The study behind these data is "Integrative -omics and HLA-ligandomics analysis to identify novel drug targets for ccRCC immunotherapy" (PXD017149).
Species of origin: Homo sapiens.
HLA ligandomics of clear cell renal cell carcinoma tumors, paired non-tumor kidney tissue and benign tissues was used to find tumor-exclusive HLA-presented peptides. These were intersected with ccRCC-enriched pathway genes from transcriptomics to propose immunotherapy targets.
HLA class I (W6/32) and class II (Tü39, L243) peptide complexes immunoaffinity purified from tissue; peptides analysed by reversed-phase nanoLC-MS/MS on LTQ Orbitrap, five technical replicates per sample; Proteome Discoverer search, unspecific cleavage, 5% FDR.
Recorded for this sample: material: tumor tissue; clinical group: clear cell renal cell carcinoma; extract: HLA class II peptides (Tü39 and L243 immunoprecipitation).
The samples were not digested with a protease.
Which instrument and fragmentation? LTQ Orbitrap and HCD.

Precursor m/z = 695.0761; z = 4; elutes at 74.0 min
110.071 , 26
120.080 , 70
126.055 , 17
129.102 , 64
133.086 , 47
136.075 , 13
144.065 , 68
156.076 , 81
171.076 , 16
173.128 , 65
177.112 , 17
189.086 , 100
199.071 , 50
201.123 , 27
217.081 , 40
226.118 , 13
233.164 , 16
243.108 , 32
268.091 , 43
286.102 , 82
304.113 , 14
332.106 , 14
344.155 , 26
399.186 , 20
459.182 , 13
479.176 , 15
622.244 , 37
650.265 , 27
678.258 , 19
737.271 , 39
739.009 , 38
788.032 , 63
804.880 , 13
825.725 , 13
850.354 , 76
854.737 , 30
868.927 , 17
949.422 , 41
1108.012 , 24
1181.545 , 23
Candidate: DTSLFSDEFKVETSNKVLDYDTSH 0.90
Mods: none | Elemental formula: C121H181N29O46 | Theoretical neutral mass: 2776.2715 Da | Backbone bonds with an ion: 10 of 23 | Protein's organism: Homo sapiens | Neutral mass: 2776.275 Da | Stretches of unproven order: D1-T2, L4-K16
Identified fragments:
110.071 , 26 imm. H
120.080 , 70 imm. F
126.055 , 17 unknown
129.102 , 64 unknown
133.086 , 47 unknown
136.075 , 13 imm. Y
144.065 , 68 unknown
156.076 , 81 y1
171.076 , 16 unknown
173.128 , 65 internal SL-CO
177.112 , 17 unknown
189.086 , 100 a2
199.071 , 50 b2-H2O
201.123 , 27 internal SL
217.081 , 40 b2
226.118 , 13 unknown
233.164 , 16 unknown
243.108 , 32 y2
268.091 , 43 unknown
286.102 , 82 b3-H2O
304.113 , 14 b3
332.106 , 14 internal SDE
344.155 , 26 y3
399.186 , 20 b4-H2O
459.182 , 13 y4
479.176 , 15 internal FSDE
622.244 , 37 y5
650.265 , 27 unknown
678.258 , 19 unknown
737.271 , 39 y6
739.009 , 38 unknown
788.032 , 63 unknown
804.880 , 13 unknown
825.725 , 13 unknown
850.354 , 76 y7
854.737 , 30 unknown
868.927 , 17 unknown
949.422 , 41 y8
1108.012 , 24 unknown
1181.545 , 23 unknown